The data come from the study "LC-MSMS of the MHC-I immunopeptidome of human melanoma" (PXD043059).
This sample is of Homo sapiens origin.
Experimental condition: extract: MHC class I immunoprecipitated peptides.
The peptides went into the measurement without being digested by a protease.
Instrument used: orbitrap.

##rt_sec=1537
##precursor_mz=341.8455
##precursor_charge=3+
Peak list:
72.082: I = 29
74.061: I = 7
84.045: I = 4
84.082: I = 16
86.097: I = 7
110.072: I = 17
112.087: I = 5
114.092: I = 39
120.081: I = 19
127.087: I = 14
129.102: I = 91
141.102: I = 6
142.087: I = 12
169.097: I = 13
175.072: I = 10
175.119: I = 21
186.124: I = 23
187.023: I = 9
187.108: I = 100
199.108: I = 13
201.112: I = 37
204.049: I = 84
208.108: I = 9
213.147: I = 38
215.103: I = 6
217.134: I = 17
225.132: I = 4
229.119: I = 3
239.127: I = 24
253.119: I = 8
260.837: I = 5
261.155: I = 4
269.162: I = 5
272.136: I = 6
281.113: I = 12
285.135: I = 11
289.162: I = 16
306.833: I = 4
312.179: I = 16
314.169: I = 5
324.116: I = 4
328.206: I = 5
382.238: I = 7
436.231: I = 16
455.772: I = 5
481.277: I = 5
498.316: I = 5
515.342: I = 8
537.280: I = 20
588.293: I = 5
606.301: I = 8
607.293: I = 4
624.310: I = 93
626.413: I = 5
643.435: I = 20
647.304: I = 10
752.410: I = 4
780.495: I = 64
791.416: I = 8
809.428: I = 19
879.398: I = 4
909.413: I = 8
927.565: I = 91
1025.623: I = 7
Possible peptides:
* DVGKSTFNR (near certain)
Mods: none
Calculated mass: 1022.5145 Da
Matched intensity: 33%
Bond coverage: 7 of 8
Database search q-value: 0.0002
Measured neutral mass: 1022.515 Da
Annotation: 72.082 is imm(V); 74.061 is imm(T); 84.082 is imm(K-17); 112.087 is imm(R-17); 120.081 is imm(F); 175.119 is y1; 187.108 is a2; 215.103 is b2; 272.136 is y2-17; 289.162 is y2; 436.231 is y3; 537.280 is y4; 606.301 is y5-18; 624.310 is y5; 752.410 is y6; 791.416 is y7-18; 809.428 is y7
Another precursor seems to contribute: PFHKAIRR [z=3] - 515.342 is y4; 643.435 is y5; 780.495 is y6; 927.565 is y7